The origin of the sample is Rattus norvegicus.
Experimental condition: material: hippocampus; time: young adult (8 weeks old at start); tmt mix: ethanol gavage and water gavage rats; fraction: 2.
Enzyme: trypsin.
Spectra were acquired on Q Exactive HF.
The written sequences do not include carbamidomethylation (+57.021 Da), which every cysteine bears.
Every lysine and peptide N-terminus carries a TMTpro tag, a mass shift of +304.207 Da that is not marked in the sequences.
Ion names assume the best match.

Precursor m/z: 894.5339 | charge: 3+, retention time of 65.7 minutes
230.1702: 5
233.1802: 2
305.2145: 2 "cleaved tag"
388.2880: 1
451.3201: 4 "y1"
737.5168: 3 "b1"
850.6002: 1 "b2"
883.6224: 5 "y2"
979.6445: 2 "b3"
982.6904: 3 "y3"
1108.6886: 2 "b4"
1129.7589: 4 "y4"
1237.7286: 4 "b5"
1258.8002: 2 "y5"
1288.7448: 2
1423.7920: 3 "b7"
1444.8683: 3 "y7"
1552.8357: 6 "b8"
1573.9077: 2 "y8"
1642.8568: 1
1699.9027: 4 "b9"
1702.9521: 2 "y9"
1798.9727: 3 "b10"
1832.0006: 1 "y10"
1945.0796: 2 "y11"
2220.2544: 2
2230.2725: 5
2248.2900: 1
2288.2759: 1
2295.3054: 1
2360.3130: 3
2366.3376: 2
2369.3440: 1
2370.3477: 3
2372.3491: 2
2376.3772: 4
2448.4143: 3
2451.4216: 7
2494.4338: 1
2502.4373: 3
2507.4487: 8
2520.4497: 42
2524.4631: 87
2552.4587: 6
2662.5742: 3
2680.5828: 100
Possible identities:
  KLEEEGEEFVKK (prob. 0.99)
Elemental formula: C97[13C]28H205N19[15N]8O35
Calculated monoisotopic mass: 2680.5794 Da
Precursor error: +0.2 ppm
Matched intensity: 17%
Cleavages seen: 10 of 11
Measured neutral mass: 2680.580 Da
Stretches of unproven order: G6-E7